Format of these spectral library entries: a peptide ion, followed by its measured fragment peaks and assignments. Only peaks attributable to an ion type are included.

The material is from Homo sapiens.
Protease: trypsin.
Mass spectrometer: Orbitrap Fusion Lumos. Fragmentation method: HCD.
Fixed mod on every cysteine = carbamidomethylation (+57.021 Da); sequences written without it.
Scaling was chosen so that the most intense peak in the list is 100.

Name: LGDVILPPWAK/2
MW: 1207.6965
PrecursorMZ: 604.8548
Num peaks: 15
185.1646 29 VI-28 internal
213.1596 18 VI internal
272.1241 7 GDV internal
286.1396 38 b3
357.2131 27 a4
385.2080 20 b4
452.2291 5 PPWA internal
470.2978 8 a5
498.2922 12 b5
501.2820 9 y4
598.3346 100 y5
711.4185 37 y6
824.5021 33 y7
923.5692 5 y8
1095.6179 9 y10
Estimated probability: 0.99

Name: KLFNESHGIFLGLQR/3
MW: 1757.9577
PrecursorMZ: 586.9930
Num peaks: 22
110.0711 22 imm H
120.0806 19 imm F
175.1186 18 y1
428.7185 20 b7(2+)
448.7168 11 b8-17(2+)
457.2295 78 b8(2+)
473.2826 56 y4
513.7714 30 b9(2+)
520.8027 17 y9(2+)
564.3189 13 y10(2+)
581.3174 23 parent-17(3+)
685.8616 16 y12(2+)
719.3727 11 b6
733.4348 100 y6
759.3958 68 y13(2+)
759.8970 70 y13(2+) M+1
815.9371 49 y14(2+)
816.4388 57 y14(2+) M+1
846.5188 22 y7
903.5395 75 y8
913.4519 17 b8
1040.5991 14 y9
Estimated probability: 0.99

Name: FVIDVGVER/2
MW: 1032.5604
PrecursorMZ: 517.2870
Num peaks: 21
120.0806 26 imm F
175.1187 5 y1
185.1646 2 VI-28 internal
201.1230 2 ID-28 internal
213.1594 1 VI internal
219.1489 67 a2
229.1180 4 ID internal
247.1438 32 b2
287.1348 1 y2-17
304.1616 2 y2
328.1863 2 VID internal
360.2276 1 b3
394.2184 1 y7(2+)
403.2298 2 y3
460.2510 21 y4
475.2548 4 b4
559.3192 36 y5
674.3459 45 y6
770.4044 1 y7-17
787.4298 100 y7
886.4980 7 y8
Estimated probability: 0.99

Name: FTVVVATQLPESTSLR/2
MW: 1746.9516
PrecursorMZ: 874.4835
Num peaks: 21
120.0810 11 imm F
175.1192 12 y1
201.1232 8 TV internal
231.1131 16 b2-18
249.1238 9 b2
330.1819 52 b3-18
348.1927 19 b3
419.2664 10 a4
429.2493 9 b4-18
447.2616 22 b4
528.3196 12 b5-18
563.3168 12 y5
789.4125 100 y7
902.4974 54 y8
1030.5583 25 y9
1131.6030 57 y10
1184.6316 10 y11-18
1202.6403 95 y11
1283.6997 10 y12-18
1301.7080 61 y12
1400.7776 16 y13
Estimated probability: 0.99